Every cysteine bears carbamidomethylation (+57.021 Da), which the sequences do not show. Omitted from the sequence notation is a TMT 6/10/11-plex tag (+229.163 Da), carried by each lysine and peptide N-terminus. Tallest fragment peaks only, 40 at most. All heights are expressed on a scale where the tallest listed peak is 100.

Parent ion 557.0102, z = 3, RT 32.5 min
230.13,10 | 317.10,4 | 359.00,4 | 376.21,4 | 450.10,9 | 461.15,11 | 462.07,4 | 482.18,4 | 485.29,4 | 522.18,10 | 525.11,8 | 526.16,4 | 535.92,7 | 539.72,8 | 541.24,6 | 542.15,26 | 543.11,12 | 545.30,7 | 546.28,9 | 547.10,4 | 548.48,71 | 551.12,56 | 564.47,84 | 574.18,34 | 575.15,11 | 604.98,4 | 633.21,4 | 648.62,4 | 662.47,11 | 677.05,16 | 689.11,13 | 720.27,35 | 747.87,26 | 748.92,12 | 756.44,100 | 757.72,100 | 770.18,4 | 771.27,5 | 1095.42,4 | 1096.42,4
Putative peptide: SSGIPVKPVNGR
Reliability: very high
PTMs: only the fixed ones
Calculated monoisotopic mass: 1668.0088 Da
Error: -0.0 ppm
Bonds covered: 8 of 11
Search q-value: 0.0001
Stretches of unproven order: P5-V6, P8-V9, N10-G11
Explained peaks:
317.10,b1+
376.21,a2+
450.10,y6++
461.15,b3+
462.07,b3+ isotope
525.11,y5-NH3+
526.16,y5-NH3+ isotope
539.72,y8-NH3++ or y8-H2O++
542.15,y5+
543.11,y5+ isotope
546.28,a4+
548.48,y8++
551.12,p-H2O+++
564.47,b7++
574.18,b4+
575.15,b4+ isotope
604.98,y9++
633.21,y10++
662.47,b9++
677.05,y11++
747.87,b11++
770.18,b6+
1095.42,y8+

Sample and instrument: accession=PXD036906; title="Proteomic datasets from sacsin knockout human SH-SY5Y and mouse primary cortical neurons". This one is from Mus musculus. Digestion enzyme: trypsin. Fragmented using CID. Expect fragment mass errors of up to 0.5 m/z.